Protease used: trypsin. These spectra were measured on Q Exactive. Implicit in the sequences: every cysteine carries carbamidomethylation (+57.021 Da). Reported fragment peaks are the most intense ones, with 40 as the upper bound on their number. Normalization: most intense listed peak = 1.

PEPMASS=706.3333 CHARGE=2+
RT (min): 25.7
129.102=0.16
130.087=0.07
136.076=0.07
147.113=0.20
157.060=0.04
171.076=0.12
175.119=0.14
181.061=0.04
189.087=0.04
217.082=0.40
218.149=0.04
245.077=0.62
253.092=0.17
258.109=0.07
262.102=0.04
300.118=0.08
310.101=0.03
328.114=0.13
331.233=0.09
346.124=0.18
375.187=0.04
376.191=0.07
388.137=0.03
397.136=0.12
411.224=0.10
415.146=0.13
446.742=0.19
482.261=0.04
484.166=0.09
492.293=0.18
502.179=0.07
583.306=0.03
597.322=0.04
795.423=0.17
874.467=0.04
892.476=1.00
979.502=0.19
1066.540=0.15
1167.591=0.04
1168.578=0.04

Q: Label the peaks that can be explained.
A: 892.476 = y8+ | 245.077 = b2+ | 217.082 = a2+ | 147.113 = y1+ | 979.502 = y9+ | 446.742 = y8++ | 346.124 = b3+ | 795.423 = y7+ | 129.102 = y1-H2O+ | 1066.540 = y10+ | 415.146 = b4-H2O+ | 328.114 = b3-H2O+ | 171.076 = internal-TS-H2O | 411.224 = y3+ | 136.076 = immonium Y | 502.179 = b5-H2O+ | 130.087 = y1-NH3+ | 597.322 = y5+ | 1167.591 = y11+ | 874.467 = y8-H2O+ | 482.261 = internal-PPTSV | 189.087 = internal-TS | 583.306 = internal-PPTSVT

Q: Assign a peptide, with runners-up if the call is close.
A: DETSSPPTSVTYK (99%)